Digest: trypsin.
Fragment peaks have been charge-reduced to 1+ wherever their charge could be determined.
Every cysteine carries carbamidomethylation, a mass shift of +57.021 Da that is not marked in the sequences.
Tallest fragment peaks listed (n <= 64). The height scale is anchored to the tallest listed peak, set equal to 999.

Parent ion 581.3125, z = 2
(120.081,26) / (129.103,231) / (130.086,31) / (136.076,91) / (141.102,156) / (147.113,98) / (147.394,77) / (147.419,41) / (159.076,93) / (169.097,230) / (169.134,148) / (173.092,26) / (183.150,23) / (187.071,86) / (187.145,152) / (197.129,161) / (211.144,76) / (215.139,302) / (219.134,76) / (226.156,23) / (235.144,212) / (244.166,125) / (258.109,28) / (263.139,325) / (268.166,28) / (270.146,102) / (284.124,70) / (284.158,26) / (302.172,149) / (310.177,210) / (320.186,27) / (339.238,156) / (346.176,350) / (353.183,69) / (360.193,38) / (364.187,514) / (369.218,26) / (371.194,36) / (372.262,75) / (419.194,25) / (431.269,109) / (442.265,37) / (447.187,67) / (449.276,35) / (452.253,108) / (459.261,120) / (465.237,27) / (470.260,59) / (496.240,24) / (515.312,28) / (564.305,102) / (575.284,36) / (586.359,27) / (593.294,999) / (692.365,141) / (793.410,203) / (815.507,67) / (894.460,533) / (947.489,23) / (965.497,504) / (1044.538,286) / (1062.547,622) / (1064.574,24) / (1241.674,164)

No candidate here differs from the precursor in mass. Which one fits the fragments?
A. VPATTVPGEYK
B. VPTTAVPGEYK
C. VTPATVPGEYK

A, VPATTVPGEYK. Matches (b and y ions) = 13 for A, 9 for B and 9 for C.

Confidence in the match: 0.99
Peak assignments: [(593.294, "y5"), (1062.547, "y10"), (894.460, "y8"), (965.497, "y9"), (1044.538, "y10-18"), (129.103, "y1-18"), (169.097, "int PA"), (310.177, "y2"), (793.410, "y7"), (197.129, "b2"), (141.102, "int PA-28"), (302.172, "int TTV"), (169.134, "a2"), (692.365, "y6"), (452.253, "b5-18"), (270.146, "int PAT"), (147.113, "y1"), (159.076, "int GE-28"), (136.076, "imm. Y"), (187.071, "int GE"), (284.124, "int PGE"), (447.187, "int PGEY"), (470.260, "b5"), (442.265, "a5"), (371.194, "int PATT"), (575.284, "y5-18"), (130.086, "y1-17"), (268.166, "b3"), (369.218, "b4"), (173.092, "int AT"), (284.158, "int TTV-18"), (496.240, "y4"), (947.489, "y9-18")]